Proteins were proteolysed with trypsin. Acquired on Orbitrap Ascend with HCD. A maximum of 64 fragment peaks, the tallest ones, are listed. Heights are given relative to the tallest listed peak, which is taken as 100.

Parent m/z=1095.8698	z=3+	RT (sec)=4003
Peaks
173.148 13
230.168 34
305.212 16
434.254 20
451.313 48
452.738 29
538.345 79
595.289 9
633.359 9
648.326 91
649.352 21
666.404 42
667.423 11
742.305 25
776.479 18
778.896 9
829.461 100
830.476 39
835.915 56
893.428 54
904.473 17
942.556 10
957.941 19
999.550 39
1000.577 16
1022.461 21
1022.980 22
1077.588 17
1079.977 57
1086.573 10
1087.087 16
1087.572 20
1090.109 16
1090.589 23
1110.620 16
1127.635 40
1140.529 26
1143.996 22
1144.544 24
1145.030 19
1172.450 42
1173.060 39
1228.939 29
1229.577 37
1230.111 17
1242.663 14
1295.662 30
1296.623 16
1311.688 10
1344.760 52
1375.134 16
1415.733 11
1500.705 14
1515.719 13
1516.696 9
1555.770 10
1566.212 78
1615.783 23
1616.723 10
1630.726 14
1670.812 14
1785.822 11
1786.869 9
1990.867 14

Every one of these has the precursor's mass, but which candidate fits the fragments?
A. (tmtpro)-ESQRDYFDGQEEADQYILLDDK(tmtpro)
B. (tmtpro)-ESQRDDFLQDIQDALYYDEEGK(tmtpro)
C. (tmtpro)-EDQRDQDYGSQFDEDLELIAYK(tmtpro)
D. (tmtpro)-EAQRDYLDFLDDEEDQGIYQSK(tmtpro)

D = (tmtpro)-EAQRDYLDFLDDEEDQGIYQSK(tmtpro).

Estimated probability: 0.99
Assigned peaks: cleaved tag = 305.21; b1 = 434.25; y1 = 451.31; b5^2+ = 452.74; y2 = 538.35; b3 = 633.36; b8^2+ = 648.33; y3 = 666.40; y4 = 829.46; b11^2+ = 835.92; b12^2+ = 893.43; b5 = 904.47; y5 = 942.56; b13^2+ = 957.94; b14^2+ = 1022.46; b15^2+ = 1079.98; y7-NH3 = 1110.62; y7 = 1127.64; b16^2+ = 1144.00; y8 = 1242.66; b8 = 1295.66; b10 = 1555.77; y11 = 1615.78; b11 = 1670.81; b12 = 1785.82